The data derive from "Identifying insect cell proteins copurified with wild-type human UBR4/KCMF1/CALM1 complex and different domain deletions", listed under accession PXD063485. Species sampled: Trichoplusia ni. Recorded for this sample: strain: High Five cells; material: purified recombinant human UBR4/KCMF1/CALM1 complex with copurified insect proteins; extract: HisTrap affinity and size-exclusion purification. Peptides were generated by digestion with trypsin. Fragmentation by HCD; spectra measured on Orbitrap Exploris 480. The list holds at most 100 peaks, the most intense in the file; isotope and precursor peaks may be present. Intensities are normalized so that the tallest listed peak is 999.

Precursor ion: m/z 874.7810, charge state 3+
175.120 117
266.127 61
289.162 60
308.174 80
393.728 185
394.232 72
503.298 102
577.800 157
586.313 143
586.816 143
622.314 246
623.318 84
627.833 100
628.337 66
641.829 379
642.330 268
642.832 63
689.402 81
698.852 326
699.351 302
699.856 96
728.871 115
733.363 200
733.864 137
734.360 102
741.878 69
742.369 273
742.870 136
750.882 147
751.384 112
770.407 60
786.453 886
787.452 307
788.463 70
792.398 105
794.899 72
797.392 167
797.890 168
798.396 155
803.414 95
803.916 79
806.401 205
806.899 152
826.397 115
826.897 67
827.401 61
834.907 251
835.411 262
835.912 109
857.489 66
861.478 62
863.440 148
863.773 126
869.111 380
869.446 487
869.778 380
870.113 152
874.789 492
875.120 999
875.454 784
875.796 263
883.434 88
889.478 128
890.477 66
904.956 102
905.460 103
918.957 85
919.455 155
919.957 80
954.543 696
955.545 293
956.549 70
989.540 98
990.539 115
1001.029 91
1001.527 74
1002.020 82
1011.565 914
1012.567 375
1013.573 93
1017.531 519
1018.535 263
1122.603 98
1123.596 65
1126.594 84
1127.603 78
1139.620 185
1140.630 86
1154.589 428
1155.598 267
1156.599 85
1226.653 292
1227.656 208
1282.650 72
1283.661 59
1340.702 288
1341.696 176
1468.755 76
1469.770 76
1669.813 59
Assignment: [-17.0265]-QWPARPGLQHQNSQGPAPSVTLNR 99%
Modifications: cyclisation to pyroglutamate on the N-terminus
Molecular formula: C114H176N38O34
Matched intensity: 91%
Cleavages seen: 15 of 23
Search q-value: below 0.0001
From protein: Cleavage and polyadenylation specificity factor subunit 5 (LOC113508922, A0A7E5X3X5)
Species: Trichoplusia ni
Measured neutral mass: 2621.321 Da
Assigned peaks: 175.120 y(1) +R; 289.162 y(2) +N; 503.298 y(4) +TL; 689.402 y(6) +SV; 786.453 y(7) +P; 393.728 y(7)^2; 857.489 y(8) +A; 954.543 y(9) +P; 1011.565 y(10) +G; 1139.620 y(11) +Q; 1226.653 y(12) +S; 1340.702 y(13) +N; 1468.755 y(14) +Q; 803.414 y(15)^2 +H; 1001.029 y(19)^2; 622.314 b(5); 889.478 b(8) +PGL; 1017.531 b(9) +Q; 1154.589 b(10) +H; 577.800 b(10)^2; 1282.650 b(11) +Q; 641.829 b(11)^2; 698.852 b(12)^2 +N; 742.369 b(13)^2 +S; 806.401 b(14)^2 +Q; 834.907 b(15)^2 +G; 883.434 b(16)^2 +P; 918.957 b(17)^2 +A; 1122.603 y(11)-NH3; 794.899 y(15)-NH3^2; 733.363 b(13)-H2O^2; 797.392 b(14)-H2O^2; 826.397 b(15)-NH3^2; 861.478 a(8); 989.540 a(9); 1126.594 a(10); 869.111 parent-NH3^3; 874.789 parent^3; 266.127 internal-QH; 394.232 y(7)^2+i; 623.318 b(5)+i; 642.330 b(11)^2+i; 642.832 b(11)^2+2i; 699.351 b(12)^2+i; 699.856 b(12)^2+2i; 733.864 b(13)-H2O^2+i; 734.360 b(13)-H2O^2+2i; 742.870 b(13)^2+i; 787.452 y(7)+i; 788.463 y(7)+2i; 797.890 b(14)-H2O^2+i; 798.396 b(14)-H2O^2+2i; 803.916 y(15)^2+i; 806.899 b(14)^2+i; 826.897 b(15)-NH3^2+i; 827.401 b(15)-NH3^2+2i; 835.411 b(15)^2+i; 835.912 b(15)^2+2i; 869.446 parent-NH3^3+i; 869.778 parent-NH3^3+2i; 870.113 parent-NH3^3+3i; 875.120 parent^3+i; 875.454 parent^3+2i; 875.796 parent^3+3i; 890.477 b(8)+i; 919.455 b(17)^2+i; 919.957 b(17)^2+2i; 955.545 y(9)+i; 956.549 y(9)+2i; 990.539 a(9)+i; 1001.527 y(19)^2+i; 1002.020 y(19)^2+2i; 1012.567 y(10)+i; 1013.573 y(10)+2i; 1018.535 b(9)+i; 1127.603 a(10)+i; 1140.630 y(11)+i; 1155.598 b(10)+i; 1156.599 b(10)+2i; 1227.656 y(12)+i; 1283.661 b(11)+i; 1341.696 y(13)+i; 1469.770 y(14)+i